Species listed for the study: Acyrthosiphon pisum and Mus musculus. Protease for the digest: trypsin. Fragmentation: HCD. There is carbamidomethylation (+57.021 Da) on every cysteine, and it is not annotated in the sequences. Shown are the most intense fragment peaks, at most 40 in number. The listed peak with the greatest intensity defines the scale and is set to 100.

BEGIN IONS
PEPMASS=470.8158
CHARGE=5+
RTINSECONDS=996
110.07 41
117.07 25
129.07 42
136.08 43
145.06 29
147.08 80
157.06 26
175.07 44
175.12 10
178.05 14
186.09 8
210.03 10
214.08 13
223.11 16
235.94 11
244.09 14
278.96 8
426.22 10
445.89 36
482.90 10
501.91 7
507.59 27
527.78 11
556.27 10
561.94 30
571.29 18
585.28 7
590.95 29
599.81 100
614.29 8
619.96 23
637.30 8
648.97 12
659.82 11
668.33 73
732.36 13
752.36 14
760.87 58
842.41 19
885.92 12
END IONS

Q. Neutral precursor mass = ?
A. The m/z less the proton mass (1.00728), all multiplied by 5, is 2349.043 Da.

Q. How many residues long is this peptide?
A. The peptide is 24 residues long.

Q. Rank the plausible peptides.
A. SSSGSSSSYGQHGSGSRQSLGHGR 99%

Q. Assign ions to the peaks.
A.
110.07,imm H
117.07,internal SG-CO
136.08,imm Y
145.06,internal SG
147.08,a2
157.06,b2-H2O
175.07,b2
175.12,y1
186.09,internal GQ
244.09,b3-H2O
426.22,y4
445.89,y13³⁺
507.59,y15³⁺
527.78,y10²⁺
561.94,y16³⁺
571.29,y11²⁺
590.95,y17³⁺
599.81,y12²⁺
619.96,y18³⁺
648.97,y19³⁺
659.82,y13-NH3²⁺
668.33,y13²⁺
732.36,y14²⁺
752.36,y15-NH3²⁺
760.87,y15²⁺
842.41,y16²⁺
885.92,y17²⁺

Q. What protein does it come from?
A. Hornerin (HRNR, Q86YZ3, Homo sapiens), residues 275 to 298.